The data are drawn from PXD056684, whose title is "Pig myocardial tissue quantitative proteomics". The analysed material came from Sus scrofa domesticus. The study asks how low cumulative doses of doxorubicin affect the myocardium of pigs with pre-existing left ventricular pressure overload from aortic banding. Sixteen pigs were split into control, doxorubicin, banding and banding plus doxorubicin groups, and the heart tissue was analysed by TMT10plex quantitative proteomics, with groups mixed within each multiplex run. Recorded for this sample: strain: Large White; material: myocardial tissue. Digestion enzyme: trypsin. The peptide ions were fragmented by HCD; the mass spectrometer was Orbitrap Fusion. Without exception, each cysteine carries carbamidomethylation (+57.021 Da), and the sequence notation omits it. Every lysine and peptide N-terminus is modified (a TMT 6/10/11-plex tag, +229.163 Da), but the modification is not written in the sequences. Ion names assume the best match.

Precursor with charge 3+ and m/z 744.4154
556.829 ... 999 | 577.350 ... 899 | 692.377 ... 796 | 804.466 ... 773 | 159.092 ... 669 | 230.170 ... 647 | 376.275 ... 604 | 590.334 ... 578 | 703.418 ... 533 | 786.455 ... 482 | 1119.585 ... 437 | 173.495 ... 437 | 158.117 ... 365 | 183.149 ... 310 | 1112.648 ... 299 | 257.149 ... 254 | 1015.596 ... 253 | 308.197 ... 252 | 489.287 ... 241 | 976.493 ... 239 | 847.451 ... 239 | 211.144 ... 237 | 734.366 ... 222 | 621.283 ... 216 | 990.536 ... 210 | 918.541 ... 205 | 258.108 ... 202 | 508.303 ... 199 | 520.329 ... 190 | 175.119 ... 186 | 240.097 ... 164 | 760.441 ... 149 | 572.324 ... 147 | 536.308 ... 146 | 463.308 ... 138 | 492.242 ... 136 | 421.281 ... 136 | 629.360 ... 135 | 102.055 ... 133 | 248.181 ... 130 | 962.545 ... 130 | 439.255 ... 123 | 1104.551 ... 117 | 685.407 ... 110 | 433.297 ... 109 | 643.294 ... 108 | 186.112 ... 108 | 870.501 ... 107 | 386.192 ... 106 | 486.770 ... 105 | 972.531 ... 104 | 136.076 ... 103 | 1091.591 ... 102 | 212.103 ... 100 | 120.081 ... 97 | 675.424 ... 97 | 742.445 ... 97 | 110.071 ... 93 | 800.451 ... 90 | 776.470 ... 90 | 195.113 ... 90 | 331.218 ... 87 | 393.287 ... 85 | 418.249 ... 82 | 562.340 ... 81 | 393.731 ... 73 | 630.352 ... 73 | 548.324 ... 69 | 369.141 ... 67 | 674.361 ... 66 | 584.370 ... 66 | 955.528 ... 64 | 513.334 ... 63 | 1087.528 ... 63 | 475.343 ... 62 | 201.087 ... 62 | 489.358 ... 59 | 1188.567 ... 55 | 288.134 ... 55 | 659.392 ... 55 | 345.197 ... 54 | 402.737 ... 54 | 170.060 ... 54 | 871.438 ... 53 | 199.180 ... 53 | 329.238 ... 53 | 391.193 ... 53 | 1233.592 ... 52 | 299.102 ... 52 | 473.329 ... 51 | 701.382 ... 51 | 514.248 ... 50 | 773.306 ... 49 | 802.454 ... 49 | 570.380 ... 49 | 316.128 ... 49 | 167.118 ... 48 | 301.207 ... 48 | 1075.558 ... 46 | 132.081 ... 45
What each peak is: 102.06 (immonium E), 159.09 (immonium W), 167.12 (PP-CO internal), 183.15 (PL-CO internal), 195.11 (PP internal), 211.14 (PL internal), 230.17 (whole tag), 288.13 (TW internal), 308.20 (PPL internal), 316.13 (WE internal), 331.22 (b(1)), 376.28 (y(1)), 418.25 (b(2)), 421.28 (PPLL internal), 439.26 (PLLD internal), 463.31 (y(2)), 489.29 (b(3)), 508.30 (y(8)(2+)), 520.33 (y(3)), 536.31 (PPLLD internal), 556.83 (y(9)(2+)), 562.34 (a(4)), 572.32 (b(4)-H2O), 577.35 (y(4)), 590.33 (b(4)), 674.36 (y(5)-H2O), 675.42 (a(5)), 685.41 (b(5)-H2O), 692.38 (y(5)), 703.42 (b(5)), 776.47 (a(6)), 786.46 (b(6)-H2O), 804.47 (b(6)), 918.54 (y(7)), 962.55 (a(7)), 972.53 (b(7)-H2O), 990.54 (b(7)), 1015.60 (y(8)), 1091.59 (a(8)), 1112.65 (y(9)), 1119.59 (b(8))
Candidate sequences: {"TSATLTWEPPLLDGGSK": "99%"}
Chemical formula: C95[13C]8H165N21[15N]2O31 | Monoisotopic mass: 2230.2251 Da | Precursor mass error: -0.3 ppm | Bonds covered: 15 of 16 | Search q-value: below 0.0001